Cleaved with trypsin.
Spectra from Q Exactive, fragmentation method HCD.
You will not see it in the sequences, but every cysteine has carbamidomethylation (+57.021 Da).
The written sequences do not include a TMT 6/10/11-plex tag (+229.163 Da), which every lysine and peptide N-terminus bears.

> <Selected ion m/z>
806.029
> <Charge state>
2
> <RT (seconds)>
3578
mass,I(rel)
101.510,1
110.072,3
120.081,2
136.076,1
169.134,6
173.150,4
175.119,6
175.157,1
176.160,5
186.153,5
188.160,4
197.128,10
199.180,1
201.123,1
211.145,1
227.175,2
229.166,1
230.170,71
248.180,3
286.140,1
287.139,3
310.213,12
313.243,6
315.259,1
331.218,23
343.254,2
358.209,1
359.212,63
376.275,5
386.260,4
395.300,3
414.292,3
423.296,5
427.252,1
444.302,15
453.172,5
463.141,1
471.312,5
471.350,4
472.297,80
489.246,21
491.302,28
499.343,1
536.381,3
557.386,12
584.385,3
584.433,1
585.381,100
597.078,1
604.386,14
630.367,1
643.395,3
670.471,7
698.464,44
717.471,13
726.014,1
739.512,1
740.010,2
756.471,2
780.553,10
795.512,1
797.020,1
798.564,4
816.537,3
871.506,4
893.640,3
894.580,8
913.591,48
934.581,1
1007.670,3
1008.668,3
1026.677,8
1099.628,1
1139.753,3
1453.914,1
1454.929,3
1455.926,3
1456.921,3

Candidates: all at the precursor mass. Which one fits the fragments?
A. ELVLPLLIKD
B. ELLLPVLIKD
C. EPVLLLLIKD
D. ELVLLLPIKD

Selected: B, ELLLPVLIKD.

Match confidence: 99%
Interpreted peaks:
491.302,y2
604.386,y3
717.471,y4
816.537,y5
913.591,y6
1026.677,y7
1139.753,y8
359.212,b1
472.297,b2
585.381,b3
698.464,b4
795.512,b5
894.580,b6
1007.670,b7
739.512,b9^2
1008.668,y7-18
331.218,a1
444.302,a2
557.386,a3
670.471,a4
797.020,parent-18^2
169.134,internal PV-28
197.128,internal PV
199.180,internal LL-28
211.145,internal LP
227.175,internal LL
310.213,internal LPV
423.296,internal LLPV
471.350,internal IK
584.433,internal LIK
780.553,internal PVLIK
230.170,tag ion
740.010,b9^2 isotope